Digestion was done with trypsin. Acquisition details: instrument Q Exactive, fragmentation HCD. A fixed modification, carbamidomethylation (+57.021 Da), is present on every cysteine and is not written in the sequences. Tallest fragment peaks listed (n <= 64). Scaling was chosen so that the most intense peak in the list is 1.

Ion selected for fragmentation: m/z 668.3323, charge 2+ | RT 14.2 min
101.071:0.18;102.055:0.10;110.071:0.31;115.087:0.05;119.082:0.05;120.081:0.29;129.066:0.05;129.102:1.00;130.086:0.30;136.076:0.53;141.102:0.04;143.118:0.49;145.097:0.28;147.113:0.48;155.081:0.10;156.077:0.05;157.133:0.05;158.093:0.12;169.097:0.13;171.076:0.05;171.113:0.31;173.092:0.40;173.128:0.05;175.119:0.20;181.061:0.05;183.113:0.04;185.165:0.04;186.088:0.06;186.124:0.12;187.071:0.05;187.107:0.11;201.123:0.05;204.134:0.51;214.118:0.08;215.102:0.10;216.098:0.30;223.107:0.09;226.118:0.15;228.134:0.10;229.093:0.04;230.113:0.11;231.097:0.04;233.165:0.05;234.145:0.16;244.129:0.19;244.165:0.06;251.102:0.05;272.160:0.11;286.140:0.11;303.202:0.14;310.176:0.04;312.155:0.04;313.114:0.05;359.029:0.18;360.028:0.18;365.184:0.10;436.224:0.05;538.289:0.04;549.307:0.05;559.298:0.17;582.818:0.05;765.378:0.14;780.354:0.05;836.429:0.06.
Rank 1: GITNNASDM[+15.9949]LVGK [0.99]
Formula: C54H94N16O21S
Calculated mass: 1334.6500 Da
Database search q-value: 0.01
Observed mass: 1334.650 Da
Labelled peaks:
101.071:0.18 none;102.055:0.10 none;110.071:0.31 none;115.087:0.05 none;119.082:0.05 none;120.081:0.29 none;129.066:0.05 none;129.102:1.00 y1-H2O;130.086:0.30 y1-NH3;136.076:0.53 none;141.102:0.04 none;143.118:0.49 a2;145.097:0.28 none;147.113:0.48 y1;155.081:0.10 none;156.077:0.05 none;157.133:0.05 none;158.093:0.12 none;169.097:0.13 none;171.076:0.05 none;171.113:0.31 b2;173.092:0.40 none;173.128:0.05 none;175.119:0.20 none;181.061:0.05 none;183.113:0.04 none;185.165:0.04 none;186.088:0.06 none;186.124:0.12 y2-H2O;187.071:0.05 none;187.107:0.11 y2-NH3;201.123:0.05 none;204.134:0.51 y2;214.118:0.08 none;215.102:0.10 none;216.098:0.30 none;223.107:0.09 none;226.118:0.15 none;228.134:0.10 none;229.093:0.04 none;230.113:0.11 none;231.097:0.04 none;233.165:0.05 none;234.145:0.16 none;244.129:0.19 none;244.165:0.06 a3;251.102:0.05 none;272.160:0.11 b3;286.140:0.11 none;303.202:0.14 y3;310.176:0.04 none;312.155:0.04 none;313.114:0.05 none;359.029:0.18 none;360.028:0.18 none;365.184:0.10 none;436.224:0.05 none;538.289:0.04 none;549.307:0.05 none;559.298:0.17 none;582.818:0.05 none;765.378:0.14 y7;780.354:0.05 none;836.429:0.06 none.